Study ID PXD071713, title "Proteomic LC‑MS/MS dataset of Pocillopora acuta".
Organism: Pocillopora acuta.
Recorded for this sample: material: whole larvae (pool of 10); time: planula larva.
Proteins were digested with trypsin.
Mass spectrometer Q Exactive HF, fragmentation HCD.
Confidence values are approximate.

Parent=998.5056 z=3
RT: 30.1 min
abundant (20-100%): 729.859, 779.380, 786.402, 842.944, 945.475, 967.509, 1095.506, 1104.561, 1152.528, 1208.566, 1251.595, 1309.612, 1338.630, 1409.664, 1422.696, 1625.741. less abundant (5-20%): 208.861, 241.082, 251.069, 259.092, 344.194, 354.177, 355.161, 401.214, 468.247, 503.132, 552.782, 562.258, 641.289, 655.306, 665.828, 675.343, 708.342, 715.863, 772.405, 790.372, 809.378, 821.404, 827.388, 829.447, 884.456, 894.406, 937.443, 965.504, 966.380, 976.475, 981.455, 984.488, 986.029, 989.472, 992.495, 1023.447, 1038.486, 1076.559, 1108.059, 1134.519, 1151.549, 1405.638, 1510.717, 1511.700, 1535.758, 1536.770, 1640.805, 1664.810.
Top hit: TGTYRQLFHPEQLITGKEDAANNYAR - 0.90
Chemical formula: C131H201N39O42 | Theoretical neutral mass: 2992.4791 Da | Precursor mass error: +5.3 ppm | Bond coverage: 12 of 25 | Stretches of unproven order: T1-Q6, L7-H9, P10-E11, A21-R26
Peak annotations:
- b9, 1104.561
- y12, 1309.612
- b13 2+, 786.402
- y11, 1208.566
- y17 2+, 945.475
- b12 2+, 729.859
- b14 2+, 842.944
- y13, 1422.696
- y7, 779.380
- y9, 1023.447
- b5-NH3, 562.258
- y8, 894.406
- precursor-H2O 3+, 992.495
- b15-H2O 2+, 884.456
- PEQ internal, 355.161
- y10, 1151.549
- b11 2+, 665.828
- PEQL internal, 468.247
- b17 2+, 986.029
- b19 2+, 1108.059
- b9 2+, 552.782
- b6 2+, 354.177
- y10-NH3, 1134.519
- y6, 708.342
- y12 2+, 655.306
- a9, 1076.559